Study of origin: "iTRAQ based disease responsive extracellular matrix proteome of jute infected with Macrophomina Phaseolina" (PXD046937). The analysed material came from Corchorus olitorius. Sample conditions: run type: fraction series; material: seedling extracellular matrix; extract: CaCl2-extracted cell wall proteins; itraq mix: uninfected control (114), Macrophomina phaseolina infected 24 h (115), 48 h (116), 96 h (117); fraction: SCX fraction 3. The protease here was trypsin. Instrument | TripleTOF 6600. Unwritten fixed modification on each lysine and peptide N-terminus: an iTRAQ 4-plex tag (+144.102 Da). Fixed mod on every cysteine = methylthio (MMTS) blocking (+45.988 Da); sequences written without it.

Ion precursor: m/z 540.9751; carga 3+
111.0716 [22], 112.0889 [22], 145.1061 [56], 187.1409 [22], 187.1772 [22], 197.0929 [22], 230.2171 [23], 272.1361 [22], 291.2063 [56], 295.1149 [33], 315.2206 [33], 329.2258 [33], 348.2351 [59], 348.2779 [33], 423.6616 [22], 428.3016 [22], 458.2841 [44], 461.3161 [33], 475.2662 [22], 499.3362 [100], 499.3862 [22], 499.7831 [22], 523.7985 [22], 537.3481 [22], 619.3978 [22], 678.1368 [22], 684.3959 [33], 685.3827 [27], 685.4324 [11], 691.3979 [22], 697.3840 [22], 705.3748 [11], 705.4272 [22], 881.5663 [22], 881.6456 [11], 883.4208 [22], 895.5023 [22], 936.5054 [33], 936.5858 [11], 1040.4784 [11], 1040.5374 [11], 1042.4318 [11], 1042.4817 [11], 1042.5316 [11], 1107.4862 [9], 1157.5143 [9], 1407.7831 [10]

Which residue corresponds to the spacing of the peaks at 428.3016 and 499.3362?
The gap amounts to 71.0346; the matching residue is alanine (A) at residue mass 71.0371.

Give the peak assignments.
315.22 -> b2, 348.24 -> y2, 428.30 -> b3, 461.32 -> y3, 499.34 -> b4, 619.40 -> y5, 936.51 -> y8

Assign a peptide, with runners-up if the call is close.
#1 GILAADESTGTIGK	confident, 99%

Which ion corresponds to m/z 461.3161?
For m/z 461.3161, the assignment is y3: the last 3 residues (IGK), charge 1+.

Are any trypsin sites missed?
No.

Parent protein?
Fructose-bisphosphate aldolase (COLO4_07752, A0A1R3KIP5), residues 25 to 38; it is shared, with other genes numbering 1.